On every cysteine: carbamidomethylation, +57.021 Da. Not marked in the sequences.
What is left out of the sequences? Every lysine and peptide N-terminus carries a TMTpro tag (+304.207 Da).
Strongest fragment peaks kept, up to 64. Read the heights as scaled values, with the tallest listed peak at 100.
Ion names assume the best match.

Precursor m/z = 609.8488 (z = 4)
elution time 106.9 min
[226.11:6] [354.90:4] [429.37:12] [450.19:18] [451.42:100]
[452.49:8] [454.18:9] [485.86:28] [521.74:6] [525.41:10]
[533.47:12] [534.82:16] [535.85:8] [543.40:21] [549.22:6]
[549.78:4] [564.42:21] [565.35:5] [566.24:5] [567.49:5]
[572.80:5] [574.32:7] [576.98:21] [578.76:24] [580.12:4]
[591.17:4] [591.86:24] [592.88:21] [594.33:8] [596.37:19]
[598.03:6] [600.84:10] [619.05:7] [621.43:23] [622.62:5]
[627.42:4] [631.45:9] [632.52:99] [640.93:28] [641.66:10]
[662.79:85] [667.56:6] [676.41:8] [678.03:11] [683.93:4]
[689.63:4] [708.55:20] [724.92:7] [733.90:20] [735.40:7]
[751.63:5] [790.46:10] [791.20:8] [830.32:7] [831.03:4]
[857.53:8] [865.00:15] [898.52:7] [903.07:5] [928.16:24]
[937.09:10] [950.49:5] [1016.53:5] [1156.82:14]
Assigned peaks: y1 at 451.42, y2 at 564.42, y3 at 621.43, y4 at 708.55, y4++ at 354.90, y9++ at 640.93, y10++ at 676.41, y11++ at 733.90, y12++ at 790.46, y14++ at 903.07, b3 at 533.47, b4 at 632.52, b6 at 857.53, b6++ at 429.37, b8++ at 543.40, b9 at 1156.82, b9++ at 578.76, b10++ at 627.42, b11++ at 683.93, b14++ at 865.00, b16++ at 937.09, b16-H2O++ at 928.16, y1 M+1 at 452.49, y2 M+1 at 565.35, y3 M+1 at 622.62
Possible identities:
1. GGNVPQLDAPISQFSGLK 0.99
PTMs: only the fixed ones; Calculated monoisotopic mass: 2435.3670 Da; Precursor mass error: -0.4 ppm; Intensity explained: 54%; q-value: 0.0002; Species: Mus musculus; Order not shown by the fragments: G1-N3, P5-Q6, S12-F14

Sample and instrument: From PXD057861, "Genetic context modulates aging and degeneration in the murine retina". This sample is of Mus musculus origin. Experimental condition: material: retina; mixed conditions: nine mouse strains at 4, 12 and 18 months, both sexes, plus pooled carrier channel. The digesting enzyme was trypsin. MS/MS on Orbitrap Eclipse, fragmentation by CID. Fragments were measured at unit resolution, so match them within 0.5 m/z.